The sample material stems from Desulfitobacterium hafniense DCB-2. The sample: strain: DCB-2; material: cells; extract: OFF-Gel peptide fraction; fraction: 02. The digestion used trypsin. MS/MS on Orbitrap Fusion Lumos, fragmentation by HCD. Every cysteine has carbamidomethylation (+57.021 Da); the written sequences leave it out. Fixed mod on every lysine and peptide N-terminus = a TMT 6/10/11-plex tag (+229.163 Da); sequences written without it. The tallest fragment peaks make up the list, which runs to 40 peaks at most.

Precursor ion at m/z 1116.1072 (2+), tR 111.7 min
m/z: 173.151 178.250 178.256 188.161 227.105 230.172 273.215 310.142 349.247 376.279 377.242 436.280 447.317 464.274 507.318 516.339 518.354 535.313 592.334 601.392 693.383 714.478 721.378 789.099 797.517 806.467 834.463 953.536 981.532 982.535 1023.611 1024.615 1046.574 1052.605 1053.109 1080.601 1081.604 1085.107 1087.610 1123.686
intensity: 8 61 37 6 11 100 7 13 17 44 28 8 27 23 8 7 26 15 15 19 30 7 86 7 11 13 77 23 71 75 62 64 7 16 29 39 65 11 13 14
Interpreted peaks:
  376.28 y1
  447.32 y2
  518.35 y3
  377.24 b1
  464.27 b2
  535.31 b3
  592.33 b4
  721.38 b5
  834.46 b6
  981.53 b7
  1080.60 b8
  601.39 y4-CH4SO
  714.48 y5-CH4SO
  1087.61 y8-CH4SO
  349.25 a1
  436.28 a2
  507.32 a3
  693.38 a5
  806.47 a6
  953.54 a7
  1052.61 a8
  227.11 PE internal
  230.17 intact tag
  982.54 b7 isotope
Proposed peptide: FSAGELFVPEM(+15.99)LM(+15.99)AAK
How sure: secure
Molecular formula: C96[13C]8H165N19[15N]2O28S2
Calculated mass: 2230.1783 Da
Explained intensity: 66%
Bond coverage: 11 of 15
Order taken from the database: P9-M13